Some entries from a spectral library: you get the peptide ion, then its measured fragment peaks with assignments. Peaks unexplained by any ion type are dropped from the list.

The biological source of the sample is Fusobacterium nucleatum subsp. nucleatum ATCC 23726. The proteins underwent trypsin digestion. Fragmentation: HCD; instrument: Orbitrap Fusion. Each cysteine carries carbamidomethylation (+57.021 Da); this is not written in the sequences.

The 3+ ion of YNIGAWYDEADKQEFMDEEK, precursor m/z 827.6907
(159.092,56) immonium W
(171.113,7) int(IG)
(200.140,16) int(NI-CO)
(228.135,10) int(NI)
(245.077,9) int(DE)
(250.119,16) a2
(258.124,8) int(AW)
(258.145,27) y2-H2O
(261.088,29) b2-NH3
(276.156,18) y2
(278.114,100) b2
(279.098,7) int(YD)
(315.146,16) int(GAW)
(387.188,20) y3-H2O
(405.199,8) y3
(431.193,7) b4-NH3
(520.225,17) y4
(651.265,14) y5
(798.333,19) y6
(888.865,8) y14 2+
(889.367,11) y14 2+ isotope
(927.376,13) y7
(1037.425,7) y8-H2O
(1038.412,12) y8-NH3
(1045.933,9) y17 2+
(1055.431,11) y8
(1298.551,9) b11
(1369.588,11) y11
(1498.626,6) y12
(1613.653,11) y13
Certainty: secure

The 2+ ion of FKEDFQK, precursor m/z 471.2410
(101.071,5) immonium Q
(120.081,62) immonium F
(129.102,100) y1-H2O
(130.086,11) y1-NH3
(147.113,12) y1
(235.108,3) int(DF-CO)
(245.077,10) int(ED)
(257.162,6) y2-H2O
(258.145,16) y2-NH3
(263.103,2) int(DF)
(275.172,6) y2
(276.135,9) int(FQ)
(276.172,5) b2
(373.173,2) int(KED)
(374.136,5) int(EDF-H2O)
(387.204,8) b3-H2O
(389.194,5) y6-NH3 2+
(391.163,3) int(DFQ)
(392.146,4) int(EDF)
(397.707,4) y6 2+
(405.214,4) b3
(422.241,13) y3
(520.242,8) b4
(537.268,10) y4
(648.301,8) y5-H2O
(666.311,22) y5
(794.406,8) y6
Certainty: secure

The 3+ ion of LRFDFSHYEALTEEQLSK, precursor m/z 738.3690
(187.144,18) int(LT-CO)
(201.123,13) int(LS)
(215.139,17) int(LT)
(231.098,11) int(TE)
(234.145,35) y2
(253.166,11) b2-NH3
(258.109,10) int(EQ)
(293.113,13) int(YE)
(347.229,17) y3
(364.151,10) int(YEA)
(443.222,23) b7-H2O 2+
(452.228,71) b7 2+
(475.288,11) y4
(532.289,39) b4
(533.760,28) b8 2+
(598.282,85) b9 2+
(604.332,12) y5
(633.800,84) b10 2+
(679.358,20) b5
(690.342,19) b11 2+
(731.861,27) b12-H2O 2+
(733.375,14) y6
(748.379,36) b6-H2O
(766.390,100) b6
(796.383,16) b13-H2O 2+
(805.389,14) b13 2+
(834.422,31) y7
(869.910,11) b14 2+
(875.454,19) a7
(903.450,58) b7
(947.507,16) y8
(1018.544,24) y9
(1147.586,21) y10
(1195.557,11) b9
(1310.654,18) y11
Certainty: secure

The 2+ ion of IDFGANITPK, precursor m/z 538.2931
(120.081,100) immonium F
(129.102,26) y1-H2O
(130.086,11) y1-NH3
(147.113,25) y1
(187.145,16) int(IT-CO)
(200.140,7) int(NI-CO)
(201.124,65) a2
(205.098,14) int(FG)
(215.140,11) int(IT)
(226.156,18) y2-H2O
(228.135,9) int(NI)
(229.119,55) b2
(235.108,17) int(DF-CO)
(243.110,16) int(GAN)
(244.166,92) y2
(263.103,7) int(DF)
(311.172,7) int(NIT-H2O)
(320.125,14) int(DFG)
(329.183,9) int(NIT)
(345.214,56) y3
(356.194,12) int(GANI)
(390.179,17) int(FGAN)
(391.162,9) int(DFGA)
(458.299,7) y4
(572.342,14) y5
(618.291,10) b6
(643.380,17) y6
(700.402,56) y7
(829.456,14) y8-H2O
(847.470,44) y8
(962.493,35) y9
Certainty: secure

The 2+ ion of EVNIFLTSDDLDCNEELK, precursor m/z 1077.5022
(200.140,34) int(NI-CO)
(201.124,24) a2
(211.108,31) b2-H2O
(214.119,10) int(VN)
(215.139,12) int(LT)
(228.135,24) int(NI)
(229.119,26) b2
(233.165,12) int(IF-CO)
(243.134,36) int(EL)
(244.093,5) int(NE)
(260.197,9) y2
(261.160,14) int(IF)
(275.081,6) int(CN)
(325.151,81) b3-H2O
(327.203,7) int(VNI)
(343.162,100) b3
(371.230,8) y3-H2O
(373.137,5) int(NEE)
(375.204,18) int(NIF)
(389.241,8) y3
(404.124,7) int(CNE)
(419.142,5) int(TSDD)
(428.251,19) a4
(438.236,19) b4-H2O
(456.246,26) b4
(500.274,5) y4-H2O
(518.283,10) y4
(519.151,7) int(DCNE)
(533.167,11) int(CNEE)
(603.316,9) b5
(632.327,17) y5
(775.332,5) y6-NH3
(792.358,38) y6
(907.386,23) y7
(1020.469,21) y8
(1135.495,18) y9
(1250.523,14) y10
(1337.555,27) y11
(1420.597,5) y12-H2O
(1438.605,42) y12
(1551.686,23) y13
(1698.755,16) y14
Certainty: secure

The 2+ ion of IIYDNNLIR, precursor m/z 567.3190
(136.076,47) immonium Y
(175.119,23) y1
(199.181,65) a2
(227.176,12) b2
(228.135,4) int(NL)
(288.204,7) y2
(507.184,4) int(YDNN)
(629.374,39) y5
(744.402,28) y6
(890.439,5) y7-NH3
(907.465,100) y7
(1020.548,14) y8
Certainty: secure